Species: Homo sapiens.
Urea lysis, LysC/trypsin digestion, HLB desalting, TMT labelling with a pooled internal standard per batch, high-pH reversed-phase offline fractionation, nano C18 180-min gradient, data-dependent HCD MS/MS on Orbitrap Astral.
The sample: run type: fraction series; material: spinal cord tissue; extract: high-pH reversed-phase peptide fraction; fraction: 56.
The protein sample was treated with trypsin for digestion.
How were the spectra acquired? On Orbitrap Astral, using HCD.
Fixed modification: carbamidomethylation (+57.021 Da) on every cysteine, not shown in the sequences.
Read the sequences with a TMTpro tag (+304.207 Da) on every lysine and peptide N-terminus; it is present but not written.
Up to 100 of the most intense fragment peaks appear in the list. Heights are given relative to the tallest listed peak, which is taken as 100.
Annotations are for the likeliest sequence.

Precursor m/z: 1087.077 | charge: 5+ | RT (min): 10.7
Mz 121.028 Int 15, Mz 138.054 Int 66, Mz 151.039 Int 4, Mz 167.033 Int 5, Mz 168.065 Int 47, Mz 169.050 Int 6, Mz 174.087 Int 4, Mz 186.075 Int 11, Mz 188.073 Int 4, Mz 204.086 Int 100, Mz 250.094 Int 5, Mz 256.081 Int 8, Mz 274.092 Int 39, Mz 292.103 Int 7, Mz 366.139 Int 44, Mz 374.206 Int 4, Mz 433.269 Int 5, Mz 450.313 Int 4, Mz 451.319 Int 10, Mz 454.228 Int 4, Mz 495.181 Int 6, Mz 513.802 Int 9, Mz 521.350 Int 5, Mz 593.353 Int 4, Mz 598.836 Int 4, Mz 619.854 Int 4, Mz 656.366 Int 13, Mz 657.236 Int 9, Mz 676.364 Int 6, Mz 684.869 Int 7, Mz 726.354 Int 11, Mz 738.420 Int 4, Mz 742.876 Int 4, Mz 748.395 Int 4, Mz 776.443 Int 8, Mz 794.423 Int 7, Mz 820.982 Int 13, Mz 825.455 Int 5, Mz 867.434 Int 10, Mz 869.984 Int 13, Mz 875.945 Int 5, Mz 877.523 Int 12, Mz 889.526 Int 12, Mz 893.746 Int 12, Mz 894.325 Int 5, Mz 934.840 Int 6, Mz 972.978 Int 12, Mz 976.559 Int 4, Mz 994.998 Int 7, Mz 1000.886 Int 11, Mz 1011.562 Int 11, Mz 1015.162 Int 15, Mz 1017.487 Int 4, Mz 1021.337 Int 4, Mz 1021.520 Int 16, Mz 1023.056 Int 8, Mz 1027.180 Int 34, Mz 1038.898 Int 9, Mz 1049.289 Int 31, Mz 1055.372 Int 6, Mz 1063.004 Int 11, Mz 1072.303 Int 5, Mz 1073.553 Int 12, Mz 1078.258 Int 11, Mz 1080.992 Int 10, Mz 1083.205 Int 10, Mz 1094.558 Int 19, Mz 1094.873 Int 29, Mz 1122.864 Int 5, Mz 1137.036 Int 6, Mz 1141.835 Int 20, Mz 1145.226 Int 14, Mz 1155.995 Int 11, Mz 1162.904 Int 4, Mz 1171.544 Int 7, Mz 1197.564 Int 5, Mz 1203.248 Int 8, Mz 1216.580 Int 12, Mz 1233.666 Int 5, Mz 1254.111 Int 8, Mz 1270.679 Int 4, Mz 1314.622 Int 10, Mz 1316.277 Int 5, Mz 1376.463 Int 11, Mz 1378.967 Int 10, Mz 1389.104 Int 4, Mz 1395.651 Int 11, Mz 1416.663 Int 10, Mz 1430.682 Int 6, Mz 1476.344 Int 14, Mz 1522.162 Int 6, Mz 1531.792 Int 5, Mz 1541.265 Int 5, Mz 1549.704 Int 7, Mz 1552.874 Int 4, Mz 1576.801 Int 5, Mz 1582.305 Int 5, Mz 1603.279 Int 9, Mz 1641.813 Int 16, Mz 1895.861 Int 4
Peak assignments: nothing assigned
Shortlist: no reliable match
Precursor neutral mass: 5430.349 Da